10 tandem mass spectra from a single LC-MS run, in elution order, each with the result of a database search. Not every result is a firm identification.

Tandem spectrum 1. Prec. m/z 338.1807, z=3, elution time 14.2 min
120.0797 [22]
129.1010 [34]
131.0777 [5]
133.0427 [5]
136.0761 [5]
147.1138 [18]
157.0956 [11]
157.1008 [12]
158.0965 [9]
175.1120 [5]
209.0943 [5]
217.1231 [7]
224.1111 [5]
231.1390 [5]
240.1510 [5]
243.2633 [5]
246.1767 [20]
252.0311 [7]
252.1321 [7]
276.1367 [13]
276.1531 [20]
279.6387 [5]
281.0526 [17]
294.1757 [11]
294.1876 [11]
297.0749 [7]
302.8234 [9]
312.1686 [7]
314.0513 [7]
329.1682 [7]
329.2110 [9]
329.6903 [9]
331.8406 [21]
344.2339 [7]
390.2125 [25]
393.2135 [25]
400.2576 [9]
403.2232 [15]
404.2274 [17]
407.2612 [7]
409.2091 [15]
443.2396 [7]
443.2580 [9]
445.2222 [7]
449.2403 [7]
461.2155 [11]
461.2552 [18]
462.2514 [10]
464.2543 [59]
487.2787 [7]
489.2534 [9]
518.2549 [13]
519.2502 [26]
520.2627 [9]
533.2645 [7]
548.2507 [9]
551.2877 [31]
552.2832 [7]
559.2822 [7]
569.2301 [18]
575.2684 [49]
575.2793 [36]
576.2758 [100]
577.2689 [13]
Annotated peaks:
mz,ion
147.1138,y1
246.1767,y2
393.2135,y3
464.2543,y4
551.2877,y5
276.1531,y5²⁺
449.2403,y8²⁺
390.2125,b3
461.2552,b4
129.1010,y1-H2O
400.2576,y4-CH4SO
224.1111,y4-NH3²⁺
533.2645,y5-H2O
443.2396,b4-H2O
331.8406,prec-H2O³⁺
120.0797,immonium F
462.2514,b4 isotope
552.2832,y5 isotope
Likeliest peptide: NKFASAM(+15.99)VK via the M+1 peak
Probability: 0.98
Next best: nothing close

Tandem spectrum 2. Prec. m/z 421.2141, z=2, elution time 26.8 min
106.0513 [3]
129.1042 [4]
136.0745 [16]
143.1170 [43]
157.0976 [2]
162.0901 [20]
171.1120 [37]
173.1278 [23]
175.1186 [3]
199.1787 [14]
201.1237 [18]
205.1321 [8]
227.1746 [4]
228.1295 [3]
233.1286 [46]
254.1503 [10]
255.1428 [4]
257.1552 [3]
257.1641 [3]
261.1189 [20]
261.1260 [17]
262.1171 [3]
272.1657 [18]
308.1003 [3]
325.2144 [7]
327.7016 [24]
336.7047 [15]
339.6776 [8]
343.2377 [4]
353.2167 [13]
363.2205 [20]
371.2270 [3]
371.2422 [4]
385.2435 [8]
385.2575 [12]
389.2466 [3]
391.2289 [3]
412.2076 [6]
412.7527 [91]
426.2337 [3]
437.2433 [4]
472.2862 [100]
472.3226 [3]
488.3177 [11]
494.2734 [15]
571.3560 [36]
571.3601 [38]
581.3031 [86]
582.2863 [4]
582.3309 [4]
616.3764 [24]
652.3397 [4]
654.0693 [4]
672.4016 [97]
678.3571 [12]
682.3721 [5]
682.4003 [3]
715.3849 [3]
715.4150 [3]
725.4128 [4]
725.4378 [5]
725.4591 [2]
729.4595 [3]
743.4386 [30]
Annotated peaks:
mz,ion
175.1186,y1
437.2433,y3
494.2734,y4
581.3031,y5
652.3397,y6
261.1260,b2
257.1641,y2-NH3
162.0901,a1
233.1286,a2
412.2076,prec-H2O²⁺
136.0745,immonium Y
Likeliest peptide: (+26.02)-YASGYVR
Probability: 0.80
Next best: nothing close

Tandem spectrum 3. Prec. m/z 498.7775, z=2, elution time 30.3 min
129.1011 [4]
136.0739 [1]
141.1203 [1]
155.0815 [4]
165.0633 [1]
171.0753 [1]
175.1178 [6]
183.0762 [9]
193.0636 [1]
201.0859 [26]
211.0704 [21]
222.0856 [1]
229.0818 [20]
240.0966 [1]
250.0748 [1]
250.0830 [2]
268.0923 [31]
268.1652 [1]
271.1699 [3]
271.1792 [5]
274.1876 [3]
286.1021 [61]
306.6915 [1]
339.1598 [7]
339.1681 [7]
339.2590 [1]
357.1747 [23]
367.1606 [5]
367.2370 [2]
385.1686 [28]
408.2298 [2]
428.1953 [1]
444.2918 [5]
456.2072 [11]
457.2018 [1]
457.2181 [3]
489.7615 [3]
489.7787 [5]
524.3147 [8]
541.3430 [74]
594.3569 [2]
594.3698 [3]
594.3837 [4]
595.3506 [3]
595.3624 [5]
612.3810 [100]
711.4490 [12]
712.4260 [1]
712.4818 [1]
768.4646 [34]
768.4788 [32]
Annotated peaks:
mz,ion
175.1178,y1
274.1876,y2
444.2918,y4
541.3430,y5
271.1792,y5²⁺
612.3810,y6
306.6915,y6²⁺
711.4490,y7
768.4788,y8
229.0818,b2
286.1021,b3
385.1686,b4
456.2072,b5
524.3147,y5-NH3
595.3506,y6-NH3
211.0704,b2-H2O
268.0923,b3-H2O
367.1606,b4-H2O
201.0859,a2
357.1747,a4
489.7787,prec-H2O²⁺
155.0815,int(PG)
268.1652,int(VAP)
367.2370,int(PGLV)
457.2181,b5 isotope
Likeliest peptide: (+26.02)-DSGVAPGLVR
Probability: 0.85
Next best: nothing close

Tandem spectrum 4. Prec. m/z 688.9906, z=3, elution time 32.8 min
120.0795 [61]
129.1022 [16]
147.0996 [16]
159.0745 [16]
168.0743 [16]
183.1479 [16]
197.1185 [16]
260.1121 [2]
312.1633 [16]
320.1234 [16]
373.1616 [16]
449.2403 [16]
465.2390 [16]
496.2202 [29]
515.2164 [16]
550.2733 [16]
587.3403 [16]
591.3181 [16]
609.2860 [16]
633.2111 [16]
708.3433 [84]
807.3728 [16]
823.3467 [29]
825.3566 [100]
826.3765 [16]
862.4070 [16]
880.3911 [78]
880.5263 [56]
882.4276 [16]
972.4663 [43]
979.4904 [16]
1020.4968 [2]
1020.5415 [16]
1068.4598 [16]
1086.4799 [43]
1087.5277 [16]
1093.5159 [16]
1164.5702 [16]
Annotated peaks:
mz,ion
449.2403,y4
550.2733,y5
708.3433,y7
823.3467,y8
880.3911,y9
979.4904,y10
1093.5159,y12
496.2202,b5
609.2860,b6
825.3566,b8
972.4663,b9
515.2164,b10²⁺
1086.4799,b11
129.1022,y1-H2O
862.4070,y9-H2O
320.1234,b3-H2O
807.3728,b8-H2O
1068.4598,b11-H2O
159.0745,int(SA)
120.0795,immonium F
Likeliest peptide: (+42.01)-AHSASLTDFGGVGDGTTSNTK
Probability: 0.85
Next best: nothing close

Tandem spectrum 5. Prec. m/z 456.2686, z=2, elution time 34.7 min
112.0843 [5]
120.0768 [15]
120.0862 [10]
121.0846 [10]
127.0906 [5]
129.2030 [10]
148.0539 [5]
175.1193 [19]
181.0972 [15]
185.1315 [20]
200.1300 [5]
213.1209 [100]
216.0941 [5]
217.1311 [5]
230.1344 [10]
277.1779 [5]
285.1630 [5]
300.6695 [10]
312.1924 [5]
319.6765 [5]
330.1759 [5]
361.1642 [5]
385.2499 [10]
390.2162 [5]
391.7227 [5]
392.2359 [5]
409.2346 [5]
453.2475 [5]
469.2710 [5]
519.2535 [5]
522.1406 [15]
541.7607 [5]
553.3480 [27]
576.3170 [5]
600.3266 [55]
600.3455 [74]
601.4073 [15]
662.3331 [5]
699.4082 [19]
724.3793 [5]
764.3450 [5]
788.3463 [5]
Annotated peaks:
mz,ion
175.1193,y1
390.2162,y4
600.3455,y6
300.6695,y6²⁺
699.4082,y7
213.1209,b2
312.1924,b3
409.2346,b4
185.1315,a2
216.0941,int(ASG)
112.0843,immonium R-NH3
Likeliest peptide: (+26.02)-SVVPIASGR
Probability: 0.80
Next best: nothing close

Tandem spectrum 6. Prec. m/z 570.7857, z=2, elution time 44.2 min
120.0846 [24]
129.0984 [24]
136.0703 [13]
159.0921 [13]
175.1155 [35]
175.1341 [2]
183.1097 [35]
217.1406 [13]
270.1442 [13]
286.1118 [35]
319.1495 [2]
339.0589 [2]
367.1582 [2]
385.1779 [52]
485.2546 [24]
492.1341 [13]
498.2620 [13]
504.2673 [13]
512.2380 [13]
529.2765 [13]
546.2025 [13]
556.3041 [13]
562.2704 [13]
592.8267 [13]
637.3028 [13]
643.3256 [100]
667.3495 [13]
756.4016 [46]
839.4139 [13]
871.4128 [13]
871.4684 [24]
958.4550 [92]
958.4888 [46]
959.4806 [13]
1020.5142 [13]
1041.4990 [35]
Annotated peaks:
mz,ion
175.1155,y1
485.2546,y3
556.3041,y4
643.3256,y5
756.4016,y6
871.4128,y7
958.4550,y8
183.1097,b2
270.1442,b3
385.1779,b4
498.2620,b5
367.1582,b4-H2O
562.2704,prec-NH3²⁺
Likeliest peptide: (+26.02)-VGSDLSAFYR
Probability: 0.80
Next best: nothing close

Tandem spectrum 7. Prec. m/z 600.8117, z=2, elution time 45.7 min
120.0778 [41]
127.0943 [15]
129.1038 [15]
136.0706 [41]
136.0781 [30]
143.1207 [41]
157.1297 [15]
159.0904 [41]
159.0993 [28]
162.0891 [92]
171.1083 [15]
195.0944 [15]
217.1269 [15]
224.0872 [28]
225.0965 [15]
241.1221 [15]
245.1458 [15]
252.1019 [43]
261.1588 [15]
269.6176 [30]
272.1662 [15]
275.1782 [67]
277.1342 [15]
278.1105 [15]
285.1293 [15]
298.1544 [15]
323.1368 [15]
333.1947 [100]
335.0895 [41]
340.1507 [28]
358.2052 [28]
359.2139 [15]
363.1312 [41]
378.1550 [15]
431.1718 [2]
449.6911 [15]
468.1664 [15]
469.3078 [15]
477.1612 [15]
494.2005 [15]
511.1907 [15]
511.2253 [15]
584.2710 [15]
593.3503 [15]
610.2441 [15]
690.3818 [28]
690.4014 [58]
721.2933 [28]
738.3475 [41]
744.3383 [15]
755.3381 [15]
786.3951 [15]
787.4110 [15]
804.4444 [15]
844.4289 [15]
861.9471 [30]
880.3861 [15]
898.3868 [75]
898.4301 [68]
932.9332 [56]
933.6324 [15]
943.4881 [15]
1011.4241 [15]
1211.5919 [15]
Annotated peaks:
mz,ion
333.1947,y2
593.3503,y4
690.4014,y5
804.4444,y6
511.2253,b5
755.3381,b7
129.1038,y1-H2O
787.4110,y6-NH3
844.4289,y7-NH3
252.1019,b2-NH3
323.1368,b3-NH3
494.2005,b5-NH3
159.0904,immonium W
Likeliest peptide: (+26.02)-QNAGNPFLWK
Probability: 0.85
Next best: nothing close

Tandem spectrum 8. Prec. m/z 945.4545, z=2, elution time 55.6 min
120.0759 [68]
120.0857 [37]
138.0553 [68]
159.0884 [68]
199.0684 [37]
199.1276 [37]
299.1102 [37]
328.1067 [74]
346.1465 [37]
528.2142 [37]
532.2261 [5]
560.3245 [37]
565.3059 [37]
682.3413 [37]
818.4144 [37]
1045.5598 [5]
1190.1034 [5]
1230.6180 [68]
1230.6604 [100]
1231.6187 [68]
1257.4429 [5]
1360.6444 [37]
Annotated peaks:
mz,ion
560.3245,y6
818.4144,y8
1045.5598,y11
199.0684,b2
346.1465,b3
532.2261,b4
Likeliest peptide: (+26.02)-DGFWEPSGLGEESGLGVK
Probability: 0.40
Next best: nothing close

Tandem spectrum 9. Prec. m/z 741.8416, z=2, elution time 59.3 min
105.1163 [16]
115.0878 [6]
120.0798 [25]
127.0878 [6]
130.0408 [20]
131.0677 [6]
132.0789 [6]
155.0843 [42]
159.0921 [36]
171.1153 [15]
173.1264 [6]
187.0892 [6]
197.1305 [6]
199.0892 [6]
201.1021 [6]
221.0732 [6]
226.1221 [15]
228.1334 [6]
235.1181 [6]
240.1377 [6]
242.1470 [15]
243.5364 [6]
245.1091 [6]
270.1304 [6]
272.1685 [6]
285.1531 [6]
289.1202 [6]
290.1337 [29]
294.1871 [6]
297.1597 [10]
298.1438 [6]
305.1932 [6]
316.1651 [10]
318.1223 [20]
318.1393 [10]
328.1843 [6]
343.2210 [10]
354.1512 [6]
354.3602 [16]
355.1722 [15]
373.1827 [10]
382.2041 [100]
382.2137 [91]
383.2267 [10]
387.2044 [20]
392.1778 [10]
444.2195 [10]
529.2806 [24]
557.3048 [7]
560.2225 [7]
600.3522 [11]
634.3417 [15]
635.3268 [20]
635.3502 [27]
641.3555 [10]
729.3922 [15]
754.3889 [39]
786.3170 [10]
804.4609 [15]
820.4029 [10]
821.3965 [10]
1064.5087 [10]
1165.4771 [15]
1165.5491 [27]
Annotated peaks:
mz,ion
294.1871,y2
634.3417,y5
820.4029,y6
318.1223,b2
290.1337,a2
120.0798,immonium F
159.0921,immonium W
635.3502,y5 isotope
821.3965,y6 isotope
Likeliest peptide: MWTENWPGWFK via the M+1 peak
Probability: 0.50
Next best: MWTEN(+0.98)WPGWFK - 0.25
A deamidated peptide is hard to tell from a heavier isotope of the unmodified one.

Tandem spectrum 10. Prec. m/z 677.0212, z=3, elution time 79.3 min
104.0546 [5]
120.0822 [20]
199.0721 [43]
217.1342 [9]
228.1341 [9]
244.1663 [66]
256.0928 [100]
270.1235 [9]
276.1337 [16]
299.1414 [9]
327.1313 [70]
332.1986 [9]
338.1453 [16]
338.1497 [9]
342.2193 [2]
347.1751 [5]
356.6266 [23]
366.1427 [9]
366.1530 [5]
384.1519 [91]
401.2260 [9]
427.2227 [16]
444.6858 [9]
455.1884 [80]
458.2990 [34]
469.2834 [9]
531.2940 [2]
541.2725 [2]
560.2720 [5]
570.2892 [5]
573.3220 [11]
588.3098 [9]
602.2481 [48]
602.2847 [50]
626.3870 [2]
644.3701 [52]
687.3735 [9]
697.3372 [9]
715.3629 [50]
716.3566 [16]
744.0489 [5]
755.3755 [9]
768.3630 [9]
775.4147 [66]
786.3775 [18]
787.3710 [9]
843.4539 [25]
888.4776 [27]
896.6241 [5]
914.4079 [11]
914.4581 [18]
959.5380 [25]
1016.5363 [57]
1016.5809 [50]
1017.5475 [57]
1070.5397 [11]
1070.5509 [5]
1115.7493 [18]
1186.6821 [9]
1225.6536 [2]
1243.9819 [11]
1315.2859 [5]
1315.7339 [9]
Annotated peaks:
mz,ion
244.1663,y2
458.2990,y4
573.3220,y5
644.3701,y6
775.4147,y7
888.4776,y8
959.5380,y9
1016.5363,y10
1186.6821,y12
199.0721,b2
256.0928,b3
327.1313,b4
384.1519,b5
455.1884,b6
602.2481,b7
715.3629,b8
786.3775,b9
914.4581,b11
1070.5397,b13
1225.6536,y13-H2O
843.4539,y18-NH3²⁺
366.1427,b5-H2O
697.3372,b8-H2O
768.3630,b9-H2O
299.1414,a4
228.1341,int(GAV)
276.1337,int(GAF)
332.1986,int(AFL)
347.1751,int(AGAF)
427.2227,int(DTLP)
104.0546,immonium M
120.0822,immonium F
716.3566,b8 isotope
787.3710,b9 isotope
1017.5475,y10 isotope
Likeliest peptide: TN(-17.03)GAGAFLAGAVGALMADTLPK
Probability: 0.75
Next best: nothing close

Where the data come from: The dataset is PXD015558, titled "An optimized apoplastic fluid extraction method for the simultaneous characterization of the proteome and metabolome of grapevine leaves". Species sampled: Vitis vinifera. Apoplastic fluid from vacuum-infiltrated leaves; proteins precipitated with ammonium acetate in methanol, separated by 1D gel into two fractions, in-gel trypsin digestion; nanoLC425 Eksigent coupled to a TripleTOF 6600, search against NCBI Vitis vinifera. Peptides were produced with trypsin as the protease. The measurements were made on TripleTOF 6600.